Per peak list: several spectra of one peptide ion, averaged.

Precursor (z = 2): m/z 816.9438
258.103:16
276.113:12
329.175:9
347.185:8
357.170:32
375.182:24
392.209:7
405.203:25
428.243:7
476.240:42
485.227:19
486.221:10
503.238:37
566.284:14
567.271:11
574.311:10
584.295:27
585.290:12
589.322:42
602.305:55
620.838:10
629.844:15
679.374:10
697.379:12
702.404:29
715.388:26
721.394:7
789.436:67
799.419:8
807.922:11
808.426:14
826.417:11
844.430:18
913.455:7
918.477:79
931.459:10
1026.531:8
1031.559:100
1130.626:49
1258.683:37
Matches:
1. SSTVQVLESLLATER (99%)
Explained intensity: 95% | Cleavages seen: 10 of 14
Peak identities:
- 1031.559: y(9)
- 918.477: y(8)
- 789.436: y(7)
- 602.305: b(6)
- 1130.626: y(10)
- 589.322: y(5)
- 476.240: y(4)
- 503.238: b(5)
- 1258.683: y(11)
- 357.170: b(4)-H2O
- 702.404: y(6)
- 584.295: b(6)-H2O
- 715.388: b(7)
- 405.203: y(3)
- 375.182: b(4)
- 485.227: b(5)-H2O
- 844.430: b(8)
- 258.103: b(3)-H2O
- 629.844: y(11)++
- 808.426: precursor-NH3++
- 276.113: b(3)
- 697.379: b(7)-H2O
- 585.290: b(6)-H2O isotope
- 826.417: b(8)-H2O
- 807.922: precursor-H2O++
- 620.838: y(11)-H2O++
- 679.374: y(12)++
- 574.311: a(6)
- 931.459: b(9)
- 329.175: internal TVQ
- 1026.531: b(10)-H2O
- 347.185: a(4)
- 721.394: y(13)-NH3++
- 913.455: b(9)-H2O
- 428.243: internal TVQV

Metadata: In terms of species, the sample is from Zea mays. Fragmentation mode: CID.